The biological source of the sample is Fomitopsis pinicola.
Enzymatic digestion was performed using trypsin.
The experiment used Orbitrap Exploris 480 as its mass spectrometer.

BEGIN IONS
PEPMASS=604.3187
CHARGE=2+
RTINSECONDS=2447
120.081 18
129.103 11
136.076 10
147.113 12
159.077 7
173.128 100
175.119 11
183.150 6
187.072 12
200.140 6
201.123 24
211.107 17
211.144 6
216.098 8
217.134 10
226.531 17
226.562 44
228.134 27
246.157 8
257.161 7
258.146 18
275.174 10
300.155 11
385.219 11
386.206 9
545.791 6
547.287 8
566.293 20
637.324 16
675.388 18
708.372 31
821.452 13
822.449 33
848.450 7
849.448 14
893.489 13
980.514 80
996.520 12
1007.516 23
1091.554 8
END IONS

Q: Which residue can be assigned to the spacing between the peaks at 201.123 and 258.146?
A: Between the peaks lies a gap of 57.023, matching glycine (G), for which the residue mass is 57.021.

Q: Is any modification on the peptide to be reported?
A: No.

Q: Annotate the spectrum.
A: [(147.113, "y1 +K"), (275.174, "y2 +Q"), (566.293, "y4 +YQ"), (637.324, "y5 +A"), (708.372, "y6 +A"), (821.452, "y7 +L"), (1007.516, "y9 +GE"), (201.123, "b2 +SL"), (258.146, "b3 +G"), (129.103, "y1-H2O"), (257.161, "y2-H2O"), (385.219, "y3-H2O"), (386.206, "y3-NH3"), (173.128, "a2"), (300.155, "internal LGE"), (136.076, "immonium Y")]

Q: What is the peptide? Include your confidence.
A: SLGELAAYQQK
Probability correct: 99%